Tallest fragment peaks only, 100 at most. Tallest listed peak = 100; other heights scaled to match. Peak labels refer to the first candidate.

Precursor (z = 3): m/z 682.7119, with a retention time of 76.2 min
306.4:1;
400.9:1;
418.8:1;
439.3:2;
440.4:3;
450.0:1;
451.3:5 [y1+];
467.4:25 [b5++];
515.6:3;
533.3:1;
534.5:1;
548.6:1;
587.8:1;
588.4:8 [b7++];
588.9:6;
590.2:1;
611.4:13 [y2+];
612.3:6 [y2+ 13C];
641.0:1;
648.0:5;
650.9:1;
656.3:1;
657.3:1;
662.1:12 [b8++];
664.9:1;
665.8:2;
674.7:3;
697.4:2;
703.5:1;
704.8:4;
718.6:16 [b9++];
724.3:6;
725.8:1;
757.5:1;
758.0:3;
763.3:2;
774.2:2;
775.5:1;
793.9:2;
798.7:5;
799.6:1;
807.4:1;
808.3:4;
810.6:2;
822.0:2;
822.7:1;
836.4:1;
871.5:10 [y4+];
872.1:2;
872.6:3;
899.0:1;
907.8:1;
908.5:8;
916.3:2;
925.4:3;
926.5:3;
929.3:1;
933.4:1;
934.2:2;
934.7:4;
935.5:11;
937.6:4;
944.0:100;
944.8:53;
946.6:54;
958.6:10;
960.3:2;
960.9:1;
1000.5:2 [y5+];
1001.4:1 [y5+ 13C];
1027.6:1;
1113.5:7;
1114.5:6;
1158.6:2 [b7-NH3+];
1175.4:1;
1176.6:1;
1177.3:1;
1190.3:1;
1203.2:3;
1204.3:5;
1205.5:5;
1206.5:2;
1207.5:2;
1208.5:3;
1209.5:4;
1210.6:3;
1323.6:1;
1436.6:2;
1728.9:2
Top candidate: [+304.2071]-VEREDIEFIC[+57.0215]K[+304.2071]
Conf.: 99%
Other candidates: n/a
Monoisotopic mass: 2045.1113 Da
Cleavages seen: 6 of 10
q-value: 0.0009
Protein: T-complex protein 1 subunit delta (Cct4, P80315)
Residues: 328-338
Cleavage: one end was not made by the enzyme
Order not fixed by the main ion series: V1-D5

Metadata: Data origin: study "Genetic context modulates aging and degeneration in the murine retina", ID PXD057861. The sample analysed here came from Mus musculus. Sample details: material: retina; mixed conditions: nine mouse strains at 4, 12 and 18 months, both sexes, plus pooled carrier channel. Proteins were cut into peptides with trypsin. Instrument: Orbitrap Eclipse (fragmentation by CID). Low-resolution MS/MS; allow 0.5 m/z on fragment masses.